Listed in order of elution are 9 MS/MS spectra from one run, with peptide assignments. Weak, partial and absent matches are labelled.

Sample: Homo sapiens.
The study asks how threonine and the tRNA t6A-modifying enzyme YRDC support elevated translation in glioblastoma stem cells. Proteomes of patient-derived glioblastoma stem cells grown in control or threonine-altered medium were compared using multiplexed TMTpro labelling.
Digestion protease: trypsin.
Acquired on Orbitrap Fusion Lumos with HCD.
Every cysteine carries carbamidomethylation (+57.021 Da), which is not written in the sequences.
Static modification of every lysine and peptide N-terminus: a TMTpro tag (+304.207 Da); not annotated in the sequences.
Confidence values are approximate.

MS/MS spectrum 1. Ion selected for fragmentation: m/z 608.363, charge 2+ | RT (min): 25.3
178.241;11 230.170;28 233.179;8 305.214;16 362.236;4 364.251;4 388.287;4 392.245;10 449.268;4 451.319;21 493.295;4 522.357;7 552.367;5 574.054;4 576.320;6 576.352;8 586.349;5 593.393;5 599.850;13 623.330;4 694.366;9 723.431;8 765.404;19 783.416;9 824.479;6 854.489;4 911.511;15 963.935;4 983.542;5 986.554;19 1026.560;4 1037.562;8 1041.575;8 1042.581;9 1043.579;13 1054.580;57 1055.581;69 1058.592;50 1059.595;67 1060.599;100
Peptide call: GSSSAAK (prob. 0.60)
Observed mass: 1214.711 Da
Peak assignments:
178.241;11 [?] 230.170;28 [?] 233.179;8 [?] 305.214;16 [tag ion] 362.236;4 [b(1)] 364.251;4 [?] 388.287;4 [?] 392.245;10 [?] 449.268;4 [b(2)] 451.319;21 [y(1)] 493.295;4 [?] 522.357;7 [y(2)] 552.367;5 [?] 574.054;4 [?] 576.320;6 [?] 576.352;8 [?] 586.349;5 [?] 593.393;5 [y(3)] 599.850;13 [precursor-NH3^2] 623.330;4 [b(4)] 694.366;9 [b(5)] 723.431;8 [?] 765.404;19 [b(6)] 783.416;9 [?] 824.479;6 [?] 854.489;4 [y(6)] 911.511;15 [?] 963.935;4 [?] 983.542;5 [?] 986.554;19 [?] 1026.560;4 [?] 1037.562;8 [?] 1041.575;8 [?] 1042.581;9 [?] 1043.579;13 [?] 1054.580;57 [?] 1055.581;69 [?] 1058.592;50 [?] 1059.595;67 [?] 1060.599;100 [?]

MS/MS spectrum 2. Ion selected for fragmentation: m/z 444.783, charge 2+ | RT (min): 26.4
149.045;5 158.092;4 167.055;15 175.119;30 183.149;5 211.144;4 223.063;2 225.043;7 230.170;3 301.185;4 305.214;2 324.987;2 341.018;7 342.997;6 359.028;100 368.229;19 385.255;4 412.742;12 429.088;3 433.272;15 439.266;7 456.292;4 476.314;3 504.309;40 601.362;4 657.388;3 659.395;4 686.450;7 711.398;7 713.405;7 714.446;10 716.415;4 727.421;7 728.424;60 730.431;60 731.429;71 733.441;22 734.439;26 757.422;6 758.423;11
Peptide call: not identified
Observed mass: 887.551 Da

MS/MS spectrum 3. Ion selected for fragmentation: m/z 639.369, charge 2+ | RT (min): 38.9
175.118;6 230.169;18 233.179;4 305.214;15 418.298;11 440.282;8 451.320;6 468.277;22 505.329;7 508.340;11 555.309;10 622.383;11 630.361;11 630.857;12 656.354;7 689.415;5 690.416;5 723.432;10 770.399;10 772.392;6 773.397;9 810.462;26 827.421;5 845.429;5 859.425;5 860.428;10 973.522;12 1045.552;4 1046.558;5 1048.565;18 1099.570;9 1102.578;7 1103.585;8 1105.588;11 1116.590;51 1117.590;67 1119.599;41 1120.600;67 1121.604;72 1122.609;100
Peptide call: unidentified
Observed mass: 1276.723 Da

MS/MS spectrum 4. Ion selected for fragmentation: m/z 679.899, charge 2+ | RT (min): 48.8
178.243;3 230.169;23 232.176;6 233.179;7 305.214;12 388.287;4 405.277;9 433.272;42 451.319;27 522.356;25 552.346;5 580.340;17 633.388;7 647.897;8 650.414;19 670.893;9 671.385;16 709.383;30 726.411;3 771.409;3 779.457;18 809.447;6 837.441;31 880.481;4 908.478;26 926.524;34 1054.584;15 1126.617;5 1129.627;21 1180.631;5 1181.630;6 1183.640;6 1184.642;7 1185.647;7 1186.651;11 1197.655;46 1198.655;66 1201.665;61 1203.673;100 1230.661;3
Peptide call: not identified
Observed mass: 1357.783 Da

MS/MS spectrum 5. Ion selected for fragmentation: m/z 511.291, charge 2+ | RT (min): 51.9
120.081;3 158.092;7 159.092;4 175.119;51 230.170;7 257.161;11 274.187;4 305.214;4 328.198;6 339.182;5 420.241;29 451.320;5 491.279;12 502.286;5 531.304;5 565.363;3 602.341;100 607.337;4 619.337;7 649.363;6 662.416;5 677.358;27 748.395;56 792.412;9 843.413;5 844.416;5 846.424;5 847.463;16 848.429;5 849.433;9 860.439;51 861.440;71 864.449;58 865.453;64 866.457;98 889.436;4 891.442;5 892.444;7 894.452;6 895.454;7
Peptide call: unknown
Observed mass: 1020.567 Da

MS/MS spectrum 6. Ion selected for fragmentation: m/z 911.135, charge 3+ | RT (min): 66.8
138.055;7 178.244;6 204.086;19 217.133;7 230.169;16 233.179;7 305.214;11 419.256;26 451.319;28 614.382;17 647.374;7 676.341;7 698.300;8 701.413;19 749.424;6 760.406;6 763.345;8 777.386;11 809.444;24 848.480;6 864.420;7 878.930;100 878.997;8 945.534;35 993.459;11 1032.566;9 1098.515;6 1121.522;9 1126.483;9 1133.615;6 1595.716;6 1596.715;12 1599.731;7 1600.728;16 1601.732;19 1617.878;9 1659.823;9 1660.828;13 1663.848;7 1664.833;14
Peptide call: no peptide assigned
Observed mass: 2730.383 Da

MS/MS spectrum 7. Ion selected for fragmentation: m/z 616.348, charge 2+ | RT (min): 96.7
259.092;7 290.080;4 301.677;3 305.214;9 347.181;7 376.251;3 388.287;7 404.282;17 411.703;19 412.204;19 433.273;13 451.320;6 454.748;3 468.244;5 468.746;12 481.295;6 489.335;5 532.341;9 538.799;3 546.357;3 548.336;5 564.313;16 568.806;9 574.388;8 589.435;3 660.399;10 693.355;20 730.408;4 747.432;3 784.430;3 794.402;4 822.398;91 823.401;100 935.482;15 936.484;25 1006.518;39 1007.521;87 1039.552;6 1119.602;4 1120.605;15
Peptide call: not identified
Observed mass: 1230.681 Da

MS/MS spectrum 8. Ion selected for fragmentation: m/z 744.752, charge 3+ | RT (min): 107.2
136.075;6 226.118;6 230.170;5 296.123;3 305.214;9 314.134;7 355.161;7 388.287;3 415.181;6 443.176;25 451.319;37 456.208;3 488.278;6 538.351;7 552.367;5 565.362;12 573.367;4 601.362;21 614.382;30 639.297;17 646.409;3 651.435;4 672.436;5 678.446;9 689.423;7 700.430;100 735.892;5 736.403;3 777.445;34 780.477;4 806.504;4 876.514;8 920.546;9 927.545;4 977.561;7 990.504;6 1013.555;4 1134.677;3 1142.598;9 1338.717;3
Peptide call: unidentified
Observed mass: 2231.234 Da

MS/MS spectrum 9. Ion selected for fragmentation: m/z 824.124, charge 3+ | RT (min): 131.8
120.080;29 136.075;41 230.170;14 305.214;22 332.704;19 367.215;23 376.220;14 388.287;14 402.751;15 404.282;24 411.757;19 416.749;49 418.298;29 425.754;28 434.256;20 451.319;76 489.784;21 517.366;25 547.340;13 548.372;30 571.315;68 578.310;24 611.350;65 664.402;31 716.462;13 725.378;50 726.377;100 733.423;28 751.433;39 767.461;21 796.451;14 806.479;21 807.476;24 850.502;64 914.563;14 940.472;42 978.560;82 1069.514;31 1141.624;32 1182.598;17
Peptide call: unknown
Observed mass: 2469.350 Da